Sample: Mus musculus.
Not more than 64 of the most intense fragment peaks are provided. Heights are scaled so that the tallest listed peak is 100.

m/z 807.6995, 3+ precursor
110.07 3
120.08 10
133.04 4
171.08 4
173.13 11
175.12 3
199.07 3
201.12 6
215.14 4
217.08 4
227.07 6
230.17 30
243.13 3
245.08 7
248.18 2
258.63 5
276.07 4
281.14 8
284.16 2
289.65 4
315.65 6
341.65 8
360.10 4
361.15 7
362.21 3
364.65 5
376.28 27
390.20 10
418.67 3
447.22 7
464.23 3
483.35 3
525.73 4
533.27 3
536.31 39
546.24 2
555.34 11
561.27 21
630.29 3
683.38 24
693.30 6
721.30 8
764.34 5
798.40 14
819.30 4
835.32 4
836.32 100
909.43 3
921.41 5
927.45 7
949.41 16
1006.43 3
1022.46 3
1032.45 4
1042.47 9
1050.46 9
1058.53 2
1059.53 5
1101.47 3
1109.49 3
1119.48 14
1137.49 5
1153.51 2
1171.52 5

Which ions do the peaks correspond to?
120.08 → imm F
133.04 → imm C(cam)
173.13 → int(SL-28)
201.12 → int(SL)
215.14 → int(LT)
217.08 → int(ED-28)
227.07 → int(ED-18)
230.17 → whole tag
243.13 → int(LE)
245.08 → int(ED)
276.07 → int(C[Carbamidomethyl]N[Deamidated])
360.10 → int(DED)
362.21 → a1
376.28 → y1
390.20 → b1
447.22 → b2
464.23 → y5^2
533.27 → a3
536.31 → y2
561.27 → b3
683.38 → y3
693.30 → a4
721.30 → b4
798.40 → y4
819.30 → b5-17
836.32 → b5
909.43 → y5-18
921.41 → a6
927.45 → y5
949.41 → b6
1022.46 → a7
1032.45 → b7-18
1042.47 → y6
1050.46 → b7
1109.49 → a8
1119.48 → b8-18
1137.49 → b8
1153.51 → y7-18
1171.52 → y7

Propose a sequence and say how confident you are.
1. [TMT6plex]-C[Carbamidomethyl]GNC[Carbamidomethyl]N[Deamidated]LTSLEDEDFC[Carbamidomethyl]K[TMT6plex] - 99%